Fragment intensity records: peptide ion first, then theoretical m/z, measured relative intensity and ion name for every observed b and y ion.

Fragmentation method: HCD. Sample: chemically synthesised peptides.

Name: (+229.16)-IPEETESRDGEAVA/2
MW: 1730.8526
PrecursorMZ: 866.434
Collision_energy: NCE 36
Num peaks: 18
189.1234 2 y2
343.2543 100 b1
440.3070 1 b2
569.3496 4 b3
643.8250 6 b9^2
698.3922 5 b4
736.8569 6 b11^2
772.3755 6 b12^2
799.4399 3 b5
804.3846 15 y8
821.9097 4 b13^2
928.4825 8 b6
933.4272 1 y9
1015.5145 1 b7
1034.4749 6 y10
1163.5175 5 y11
1292.5601 1 y12
1389.6128 36 y13

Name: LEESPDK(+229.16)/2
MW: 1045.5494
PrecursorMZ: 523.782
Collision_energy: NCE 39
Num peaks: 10
243.1339 64 b2
338.1974 9 y4^2
372.1765 10 b3
376.2757 66 y1
459.2086 2 b4
491.3027 30 y2
588.3555 100 y3
675.3875 37 y4
804.4301 26 y5
933.4727 3 y6

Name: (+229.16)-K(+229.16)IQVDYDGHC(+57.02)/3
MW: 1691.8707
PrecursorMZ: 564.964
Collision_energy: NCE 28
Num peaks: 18
179.0485 52 y1
294.2177 5 b1^2
316.1074 15 y2
350.7597 5 b2^2
373.1289 33 y3
414.7890 10 b3^2
464.3232 6 b4^2
488.1558 2 y4
521.8367 46 b5^2
587.4281 1 b1
603.3683 7 b6^2
651.2191 8 y5
660.8818 68 b7^2
689.3926 100 b8^2
757.9220 25 b9^2
766.2461 1 y6
865.3145 1 y7
1377.7778 2 b8

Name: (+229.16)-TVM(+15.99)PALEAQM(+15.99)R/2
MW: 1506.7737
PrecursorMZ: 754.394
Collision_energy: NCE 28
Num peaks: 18
175.1190 57 y1
322.1544 6 y2
331.2179 96 b1
430.2863 100 b2
450.2129 4 y3
466.2369 3 y8^2
521.2501 61 y4
577.3217 89 b3
650.2927 7 y5
763.3767 6 y6
834.4138 3 y7
858.4957 17 b6
931.4666 50 y8
987.5382 35 b7
1058.5753 9 b8
1078.5020 12 y9
1177.5704 9 y10
1186.6339 8 b9